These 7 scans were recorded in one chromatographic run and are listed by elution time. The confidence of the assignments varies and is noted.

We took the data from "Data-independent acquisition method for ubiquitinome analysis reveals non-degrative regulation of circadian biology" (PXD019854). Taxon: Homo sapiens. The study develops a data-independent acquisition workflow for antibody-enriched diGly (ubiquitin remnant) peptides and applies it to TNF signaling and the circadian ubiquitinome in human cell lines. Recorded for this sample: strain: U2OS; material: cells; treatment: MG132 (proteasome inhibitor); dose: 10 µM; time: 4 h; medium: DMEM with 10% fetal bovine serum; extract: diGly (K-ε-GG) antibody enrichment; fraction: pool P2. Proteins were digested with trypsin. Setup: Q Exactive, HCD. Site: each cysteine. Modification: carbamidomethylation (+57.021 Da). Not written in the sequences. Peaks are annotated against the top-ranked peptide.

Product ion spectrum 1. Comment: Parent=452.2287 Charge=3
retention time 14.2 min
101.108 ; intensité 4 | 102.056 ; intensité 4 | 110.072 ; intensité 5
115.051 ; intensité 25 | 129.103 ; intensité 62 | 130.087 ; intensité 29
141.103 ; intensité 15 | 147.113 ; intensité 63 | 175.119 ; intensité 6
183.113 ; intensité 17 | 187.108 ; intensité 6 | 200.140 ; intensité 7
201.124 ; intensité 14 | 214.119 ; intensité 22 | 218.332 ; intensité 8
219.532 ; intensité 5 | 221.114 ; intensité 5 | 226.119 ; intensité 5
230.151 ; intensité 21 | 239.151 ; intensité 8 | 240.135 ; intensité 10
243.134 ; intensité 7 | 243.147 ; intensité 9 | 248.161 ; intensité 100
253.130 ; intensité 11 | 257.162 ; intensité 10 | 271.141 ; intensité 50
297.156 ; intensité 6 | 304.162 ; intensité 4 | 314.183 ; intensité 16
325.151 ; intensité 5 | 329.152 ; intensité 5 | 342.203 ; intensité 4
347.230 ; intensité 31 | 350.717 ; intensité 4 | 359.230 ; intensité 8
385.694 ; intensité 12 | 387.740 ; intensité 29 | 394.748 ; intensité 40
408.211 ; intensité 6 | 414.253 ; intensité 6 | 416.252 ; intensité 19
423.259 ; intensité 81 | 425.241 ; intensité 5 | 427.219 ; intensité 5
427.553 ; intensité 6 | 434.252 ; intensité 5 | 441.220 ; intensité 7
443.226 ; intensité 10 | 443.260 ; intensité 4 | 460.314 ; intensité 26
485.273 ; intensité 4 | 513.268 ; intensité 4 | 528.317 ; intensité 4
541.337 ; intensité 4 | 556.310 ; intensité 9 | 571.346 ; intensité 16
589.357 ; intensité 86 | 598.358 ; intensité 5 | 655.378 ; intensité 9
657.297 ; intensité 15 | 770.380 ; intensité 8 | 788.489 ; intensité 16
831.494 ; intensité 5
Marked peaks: 175.119: y_1, 304.162: y_2, 441.220: y_3, 221.114: y_3^2, 657.297: y_5, 329.152: y_5^2, 770.380: y_6, 385.694: y_6^2, 325.151: b_3-18, 102.056: a_1, 201.124: a_2, 110.072: imm(H)
Sequence: EVNK[GG]LSEHER
Est. probability: 80%
Could also be: NCKTDFEVLTK, 15%

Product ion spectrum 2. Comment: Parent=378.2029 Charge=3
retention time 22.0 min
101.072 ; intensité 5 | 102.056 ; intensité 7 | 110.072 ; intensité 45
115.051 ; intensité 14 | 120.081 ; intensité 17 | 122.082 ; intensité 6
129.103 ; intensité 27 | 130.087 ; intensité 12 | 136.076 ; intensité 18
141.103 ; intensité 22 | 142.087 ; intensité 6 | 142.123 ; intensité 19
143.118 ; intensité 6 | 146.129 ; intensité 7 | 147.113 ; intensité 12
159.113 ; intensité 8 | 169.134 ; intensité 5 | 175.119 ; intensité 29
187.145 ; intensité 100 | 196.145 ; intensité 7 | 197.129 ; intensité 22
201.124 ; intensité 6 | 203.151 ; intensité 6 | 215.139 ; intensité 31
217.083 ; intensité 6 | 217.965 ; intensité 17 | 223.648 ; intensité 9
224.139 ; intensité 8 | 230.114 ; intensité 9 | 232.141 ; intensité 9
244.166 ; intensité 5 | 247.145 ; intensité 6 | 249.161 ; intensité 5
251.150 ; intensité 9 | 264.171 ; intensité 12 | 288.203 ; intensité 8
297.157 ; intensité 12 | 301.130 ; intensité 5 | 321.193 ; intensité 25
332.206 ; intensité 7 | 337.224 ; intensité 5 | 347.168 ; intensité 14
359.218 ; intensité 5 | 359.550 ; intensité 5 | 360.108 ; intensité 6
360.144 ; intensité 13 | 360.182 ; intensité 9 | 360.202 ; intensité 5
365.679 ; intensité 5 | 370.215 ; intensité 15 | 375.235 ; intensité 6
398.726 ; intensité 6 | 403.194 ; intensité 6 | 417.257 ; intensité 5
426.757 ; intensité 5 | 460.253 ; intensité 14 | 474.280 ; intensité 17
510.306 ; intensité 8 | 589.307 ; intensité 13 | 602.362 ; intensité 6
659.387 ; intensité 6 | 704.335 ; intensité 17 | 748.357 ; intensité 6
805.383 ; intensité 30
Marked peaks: 175.119: y_1, 417.257: y_2, 748.357: y_5, 129.103: b_2^2, 101.072: imm(Q)
Sequence: KKQGCNK[GG]R
Est. probability: 60%
Could also be: TLLESERER, 5%

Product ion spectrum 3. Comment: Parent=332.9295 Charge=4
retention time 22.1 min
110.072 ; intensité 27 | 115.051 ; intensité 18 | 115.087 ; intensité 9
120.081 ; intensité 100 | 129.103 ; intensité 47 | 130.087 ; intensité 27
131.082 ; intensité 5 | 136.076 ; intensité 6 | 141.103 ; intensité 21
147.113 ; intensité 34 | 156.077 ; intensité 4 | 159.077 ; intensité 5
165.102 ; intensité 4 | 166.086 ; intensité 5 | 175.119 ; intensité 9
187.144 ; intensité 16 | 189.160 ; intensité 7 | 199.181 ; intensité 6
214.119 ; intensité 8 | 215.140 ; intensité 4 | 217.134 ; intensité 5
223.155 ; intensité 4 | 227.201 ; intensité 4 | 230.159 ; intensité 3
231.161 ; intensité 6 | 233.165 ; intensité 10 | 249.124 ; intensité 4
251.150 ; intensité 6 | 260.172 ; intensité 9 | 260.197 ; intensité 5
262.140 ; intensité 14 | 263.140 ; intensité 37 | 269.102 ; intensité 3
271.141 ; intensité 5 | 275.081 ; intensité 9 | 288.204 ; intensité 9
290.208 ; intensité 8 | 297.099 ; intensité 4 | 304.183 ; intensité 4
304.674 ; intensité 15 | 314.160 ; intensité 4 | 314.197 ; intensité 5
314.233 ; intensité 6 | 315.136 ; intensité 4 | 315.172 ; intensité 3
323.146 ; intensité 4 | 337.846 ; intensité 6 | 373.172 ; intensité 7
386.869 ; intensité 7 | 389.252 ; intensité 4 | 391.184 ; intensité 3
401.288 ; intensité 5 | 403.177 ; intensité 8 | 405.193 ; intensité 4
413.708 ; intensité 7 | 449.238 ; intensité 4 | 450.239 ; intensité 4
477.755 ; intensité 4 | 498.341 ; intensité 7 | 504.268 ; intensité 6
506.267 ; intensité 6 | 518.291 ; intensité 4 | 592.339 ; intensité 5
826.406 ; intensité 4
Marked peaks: 147.113: y_1, 262.140: y_2, 391.184: y_3, 504.268: y_4, 826.406: y_7, 413.708: y_7^2, 129.103: y_1-18, 130.087: y_1-17, 373.172: y_3-18, 405.193: y_7-17^2, 233.165: a_2, 323.146: int. ANH, 110.072: imm(H), 120.081: imm(F)
Sequence: IFK[GG]ANHLEDK
Est. probability: 99%
Bonds covered: 5 of 9; Protein: Protein arginine N-methyltransferase 7 (PRMT7, Q9NVM4); Order not fixed by the main ion series: I1-K3, A4-H6

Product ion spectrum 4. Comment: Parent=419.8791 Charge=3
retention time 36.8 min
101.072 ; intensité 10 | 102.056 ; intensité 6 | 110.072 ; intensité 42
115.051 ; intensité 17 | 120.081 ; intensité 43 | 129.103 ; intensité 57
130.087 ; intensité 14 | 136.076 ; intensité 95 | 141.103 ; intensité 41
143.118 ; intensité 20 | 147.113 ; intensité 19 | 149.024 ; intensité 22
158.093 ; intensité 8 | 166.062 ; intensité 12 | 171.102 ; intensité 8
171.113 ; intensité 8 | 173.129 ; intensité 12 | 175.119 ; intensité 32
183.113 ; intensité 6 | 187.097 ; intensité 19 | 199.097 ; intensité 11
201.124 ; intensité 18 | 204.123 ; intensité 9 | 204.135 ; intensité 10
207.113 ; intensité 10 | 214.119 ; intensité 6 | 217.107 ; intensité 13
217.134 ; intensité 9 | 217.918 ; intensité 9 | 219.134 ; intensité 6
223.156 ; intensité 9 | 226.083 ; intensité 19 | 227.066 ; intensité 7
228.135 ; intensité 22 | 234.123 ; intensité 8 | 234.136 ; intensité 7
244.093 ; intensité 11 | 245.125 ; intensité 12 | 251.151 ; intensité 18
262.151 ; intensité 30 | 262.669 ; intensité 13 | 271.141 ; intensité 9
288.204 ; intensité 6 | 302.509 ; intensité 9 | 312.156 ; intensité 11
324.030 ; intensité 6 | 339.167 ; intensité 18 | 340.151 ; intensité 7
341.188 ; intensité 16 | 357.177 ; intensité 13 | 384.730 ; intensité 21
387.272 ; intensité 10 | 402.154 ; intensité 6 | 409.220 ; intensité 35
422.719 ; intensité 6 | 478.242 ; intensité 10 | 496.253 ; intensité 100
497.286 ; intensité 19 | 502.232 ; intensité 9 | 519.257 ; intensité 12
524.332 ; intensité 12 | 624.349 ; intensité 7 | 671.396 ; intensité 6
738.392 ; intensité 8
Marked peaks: 175.119: y_1, 262.151: y_2, 409.220: y_3, 496.253: y_4, 738.392: y_5, 244.093: b_2, 357.177: b_3, 158.093: y_1-17, 245.125: y_2-17, 478.242: y_4-18, 226.083: b_2-18, 227.066: b_2-17, 339.167: b_3-18, 340.151: b_3-17, 502.232: b_4-18, 101.072: a_1, 120.081: imm(F), 136.076: imm(Y)
Sequence: QDIYK[GG]SFSR
Est. probability: 99%
Bonds covered: 7 of 8; Protein: SCY1-like protein 2 (SCYL2, Q6P3W7); Order not fixed by the main ion series: Q1-D2

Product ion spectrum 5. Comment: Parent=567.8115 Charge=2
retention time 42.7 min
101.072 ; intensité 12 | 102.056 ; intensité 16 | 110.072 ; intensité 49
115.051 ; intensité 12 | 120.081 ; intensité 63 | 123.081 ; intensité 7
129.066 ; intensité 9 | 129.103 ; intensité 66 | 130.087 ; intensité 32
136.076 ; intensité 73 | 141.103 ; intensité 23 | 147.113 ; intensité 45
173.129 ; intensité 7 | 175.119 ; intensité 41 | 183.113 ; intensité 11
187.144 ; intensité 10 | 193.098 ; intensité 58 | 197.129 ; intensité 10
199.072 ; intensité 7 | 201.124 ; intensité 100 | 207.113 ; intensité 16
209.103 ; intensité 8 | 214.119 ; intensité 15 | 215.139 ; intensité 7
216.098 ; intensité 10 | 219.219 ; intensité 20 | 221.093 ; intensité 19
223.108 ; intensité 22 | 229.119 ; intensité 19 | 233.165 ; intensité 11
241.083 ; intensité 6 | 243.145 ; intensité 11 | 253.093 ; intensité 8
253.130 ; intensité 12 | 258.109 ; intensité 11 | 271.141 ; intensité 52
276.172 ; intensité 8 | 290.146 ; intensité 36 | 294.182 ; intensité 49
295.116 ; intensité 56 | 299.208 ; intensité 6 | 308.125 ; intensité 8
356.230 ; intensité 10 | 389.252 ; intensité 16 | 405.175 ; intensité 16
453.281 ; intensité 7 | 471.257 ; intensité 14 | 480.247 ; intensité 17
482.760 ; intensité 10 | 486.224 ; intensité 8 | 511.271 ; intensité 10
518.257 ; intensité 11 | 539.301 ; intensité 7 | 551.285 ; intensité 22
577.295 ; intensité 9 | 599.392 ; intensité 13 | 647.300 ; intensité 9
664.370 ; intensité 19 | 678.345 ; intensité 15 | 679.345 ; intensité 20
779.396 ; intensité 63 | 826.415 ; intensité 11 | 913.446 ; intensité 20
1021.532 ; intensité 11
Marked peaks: 147.113: y_1, 294.182: y_2, 480.247: y_4, 551.285: y_5, 664.370: y_6, 779.396: y_7, 1021.532: y_8, 511.271: y_8^2, 356.230: b_2, 471.257: b_3, 129.103: y_1-18, 130.087: y_1-17, 276.172: y_2-18, 258.109: int. AGE, 405.175: int. AGEF, 102.056: imm(E), 120.081: imm(F)
Sequence: LK[GG]DIAGEFK
Est. probability: 99%
Bonds covered: 7 of 8; Protein: Atlastin-3 (ATL3, Q6DD88); Order not fixed by the main ion series: G6-E7

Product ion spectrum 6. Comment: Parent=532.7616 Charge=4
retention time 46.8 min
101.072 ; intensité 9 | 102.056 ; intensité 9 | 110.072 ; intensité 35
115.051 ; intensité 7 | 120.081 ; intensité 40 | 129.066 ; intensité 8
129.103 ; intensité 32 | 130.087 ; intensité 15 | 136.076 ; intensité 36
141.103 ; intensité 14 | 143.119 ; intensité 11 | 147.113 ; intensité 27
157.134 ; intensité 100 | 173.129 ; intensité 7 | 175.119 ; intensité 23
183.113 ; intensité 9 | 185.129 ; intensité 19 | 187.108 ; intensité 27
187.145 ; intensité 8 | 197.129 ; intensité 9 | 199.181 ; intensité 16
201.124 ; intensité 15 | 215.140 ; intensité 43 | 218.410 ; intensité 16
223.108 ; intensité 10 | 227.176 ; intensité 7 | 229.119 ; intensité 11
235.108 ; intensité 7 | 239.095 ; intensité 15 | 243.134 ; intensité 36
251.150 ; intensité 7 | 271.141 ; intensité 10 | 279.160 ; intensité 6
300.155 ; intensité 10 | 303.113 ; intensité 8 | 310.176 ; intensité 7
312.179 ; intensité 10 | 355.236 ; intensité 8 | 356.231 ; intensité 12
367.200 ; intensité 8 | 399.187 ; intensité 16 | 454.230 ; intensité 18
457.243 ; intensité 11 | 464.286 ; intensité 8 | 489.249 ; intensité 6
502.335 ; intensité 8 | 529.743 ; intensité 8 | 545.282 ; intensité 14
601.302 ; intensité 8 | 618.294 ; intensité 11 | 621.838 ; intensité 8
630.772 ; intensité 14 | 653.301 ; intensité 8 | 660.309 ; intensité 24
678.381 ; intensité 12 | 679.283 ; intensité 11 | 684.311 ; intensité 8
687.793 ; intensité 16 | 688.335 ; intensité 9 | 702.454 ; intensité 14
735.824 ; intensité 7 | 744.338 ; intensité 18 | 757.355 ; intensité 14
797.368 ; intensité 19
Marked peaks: 175.119: y_1, 545.282: y_5, 660.309: y_6, 797.368: y_7, 399.187: y_7^2, 529.743: y_9^2, 630.772: y_11^2, 687.793: y_12^2, 744.338: y_13^2, 185.129: b_2, 300.155: b_3, 679.283: y_12-17^2, 735.824: y_13-17^2, 312.179: b_5-18^2, 157.134: a_2, 457.243: int. DVK[GG], 110.072: imm(H), 120.081: imm(F)
Sequence: AIDVK[GG]LNSDNFHDANANR
Est. probability: 99%
Bonds covered: 10 of 17; Protein: Centrosomal protein of 192 kDa (CEP192, Q8TEP8); Order not fixed by the main ion series: A1-I2, V4-K5, S8-D9, N10-F11, A14-N17

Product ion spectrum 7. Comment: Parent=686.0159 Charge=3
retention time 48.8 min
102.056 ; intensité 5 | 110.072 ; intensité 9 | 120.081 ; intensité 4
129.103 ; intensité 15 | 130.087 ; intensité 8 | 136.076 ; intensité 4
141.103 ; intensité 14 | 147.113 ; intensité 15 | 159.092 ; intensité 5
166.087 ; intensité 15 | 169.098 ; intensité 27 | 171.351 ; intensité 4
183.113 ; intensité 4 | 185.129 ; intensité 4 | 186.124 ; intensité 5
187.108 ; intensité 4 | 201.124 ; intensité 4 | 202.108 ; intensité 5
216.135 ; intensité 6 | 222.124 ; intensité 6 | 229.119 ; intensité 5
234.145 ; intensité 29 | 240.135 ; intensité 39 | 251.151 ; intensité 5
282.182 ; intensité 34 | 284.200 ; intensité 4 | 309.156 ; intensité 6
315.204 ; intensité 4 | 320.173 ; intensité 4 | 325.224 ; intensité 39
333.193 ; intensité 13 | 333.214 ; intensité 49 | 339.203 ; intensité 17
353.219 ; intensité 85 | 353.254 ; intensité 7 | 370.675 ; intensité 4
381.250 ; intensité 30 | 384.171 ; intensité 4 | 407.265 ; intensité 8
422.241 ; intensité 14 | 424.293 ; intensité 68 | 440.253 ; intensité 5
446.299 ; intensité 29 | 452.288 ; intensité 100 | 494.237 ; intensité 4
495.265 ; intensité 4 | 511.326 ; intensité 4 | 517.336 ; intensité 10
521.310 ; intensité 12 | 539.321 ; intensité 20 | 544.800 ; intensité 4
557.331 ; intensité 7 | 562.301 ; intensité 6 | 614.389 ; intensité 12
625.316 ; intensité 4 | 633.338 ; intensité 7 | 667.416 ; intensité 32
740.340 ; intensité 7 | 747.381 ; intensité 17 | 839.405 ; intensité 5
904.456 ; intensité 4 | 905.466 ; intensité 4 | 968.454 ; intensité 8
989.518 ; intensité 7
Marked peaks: 147.113: y_1, 333.193: y_2, 562.301: y_4, 633.338: y_5, 747.381: y_6, 989.518: y_7, 495.265: y_7^2, 544.800: y_8^2, 905.466: y_14^2, 384.171: b_3, 625.316: b_5, 740.340: b_6, 370.675: b_6^2, 839.405: b_7, 968.454: b_8, 129.103: y_1-18, 130.087: y_1-17, 183.113: b_2-64, 320.173: b_3-64, 904.456: b_8-64, 102.056: imm(E), 110.072: imm(H), 159.092: imm(W)
Sequence: VM[Oxidation]HLQDVEVK[GG]NATQWK
Est. probability: 90%
Bonds covered: 12 of 15; Protein: E3 ubiquitin-protein ligase TRIM4 (TRIM4, Q9C037); Order not fixed by the main ion series: V1-M2, L4-Q5, T13-Q14